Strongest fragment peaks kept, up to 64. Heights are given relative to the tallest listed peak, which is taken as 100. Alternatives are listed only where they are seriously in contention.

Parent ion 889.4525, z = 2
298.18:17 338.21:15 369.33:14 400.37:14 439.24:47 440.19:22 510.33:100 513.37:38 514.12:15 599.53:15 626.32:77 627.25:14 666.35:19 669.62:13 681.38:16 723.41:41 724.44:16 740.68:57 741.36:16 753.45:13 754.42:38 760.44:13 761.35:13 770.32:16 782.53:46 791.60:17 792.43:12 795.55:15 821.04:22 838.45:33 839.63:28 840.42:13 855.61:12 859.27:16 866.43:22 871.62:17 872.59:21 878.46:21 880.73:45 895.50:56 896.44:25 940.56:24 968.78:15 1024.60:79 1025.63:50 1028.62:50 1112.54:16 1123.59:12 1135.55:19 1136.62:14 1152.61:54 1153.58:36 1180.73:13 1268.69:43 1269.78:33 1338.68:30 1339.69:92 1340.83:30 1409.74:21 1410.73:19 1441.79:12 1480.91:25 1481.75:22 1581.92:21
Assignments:
* 338.21 = y2
* 439.24 = y3
* 510.33 = y4
* 666.35 = y6
* 723.41 = y7
* 838.45 = y8
* 895.50 = y9
* 1024.60 = y10
* 1152.61 = y11
* 1338.68 = y12
* 1409.74 = y13
* 298.18 = b3
* 369.33 = b4
* 626.32 = b6
* 754.42 = b7
* 940.56 = b9
* 1112.54 = b11
* 1268.69 = b13
* 1339.69 = b14
* 878.46 = y9-NH3
* 1135.55 = y11-NH3
* 866.43 = b8-NH3
* 880.73 = parent-H2O++
* 627.25 = b6 iso1
* 724.44 = y7 iso1
* 896.44 = y9 iso1
* 1025.63 = y10 iso1
* 1136.62 = y11-NH3 iso1
* 1153.58 = y11 iso1
* 1269.78 = b13 iso1
* 1340.83 = b14 iso1
* 1410.73 = y13 iso1
Peptide candidates:
1. ALIAAWQEGN(deam)GGVATYR (prob. 0.98)
Modifications: deamidation on N10
Formula: C79H120N22O25
Monoisotopic mass: 1776.8795 Da
Precursor mass error: +6.2 ppm
Matched intensity: 64%
Bond coverage: 12 of 16
Neutral mass: 1776.890 Da

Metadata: Origin (species): Cutibacterium granulosum DSM 20700. Enzymatic digestion was performed using trypsin. Spectra were recorded on Orbitrap Fusion Lumos using CID fragmentation. Fragment m/z values are accurate only to about 0.5.